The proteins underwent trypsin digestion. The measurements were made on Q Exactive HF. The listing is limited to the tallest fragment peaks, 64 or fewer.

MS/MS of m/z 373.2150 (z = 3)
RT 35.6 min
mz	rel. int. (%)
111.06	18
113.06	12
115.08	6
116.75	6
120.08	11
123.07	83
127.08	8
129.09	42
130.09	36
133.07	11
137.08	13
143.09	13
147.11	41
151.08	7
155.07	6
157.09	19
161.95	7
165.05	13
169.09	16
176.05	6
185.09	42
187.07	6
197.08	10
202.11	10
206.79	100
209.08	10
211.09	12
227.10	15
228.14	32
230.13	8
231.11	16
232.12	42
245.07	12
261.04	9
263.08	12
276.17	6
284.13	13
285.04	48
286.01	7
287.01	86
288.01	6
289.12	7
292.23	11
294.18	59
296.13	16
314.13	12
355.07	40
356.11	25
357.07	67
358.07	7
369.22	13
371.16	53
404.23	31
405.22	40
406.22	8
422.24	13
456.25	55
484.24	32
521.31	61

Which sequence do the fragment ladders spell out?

The precursor's neutral mass is 1116.623 Da, given m/z 373.2150 and charge 3+.

y ladder as read from the C-terminus, with water plus a proton (19.018) as the base:
y1 147.11: +128.09 = K
y2 294.18: +147.07 = F
y3 422.24: +128.06 = Q
y4 521.31: +99.07 = V
Going from the last y ion to the whole peptide (MH+): 596.32 = unidentified residues

b-ion ladder, read starting at the N-terminus, from a single proton (1.007):
b2 185.09: +184.08 = a gap (could be P + S, in either order)
b3 314.13: +129.04 = E
b4 371.16: +57.03 = G
b5 484.24: +113.08 = L/I

Across the two ladders, b 484.24 to the complement of y 521.31: 113.09 = L/I

From these steps alone: [184.08]EGLLVQFK. Each L may be isoleucine.

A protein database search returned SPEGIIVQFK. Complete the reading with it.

SP accounts for the 184.08 gap (calc. 184.085).
Calculated mass 1116.618 Da; observed 1116.623 Da.

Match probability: 0.99
Fragment matches:
immonium F: 120.08
y1-NH3: 130.09
y1: 147.11
b2: 185.09
y2-H2O: 276.17
internal-PEG: 284.13
y2: 294.18
b3-H2O: 296.13
b3: 314.13
b4: 371.16
y3-H2O: 404.23
y3-NH3: 405.22
y3: 422.24
a5: 456.25
b5: 484.24
y4: 521.31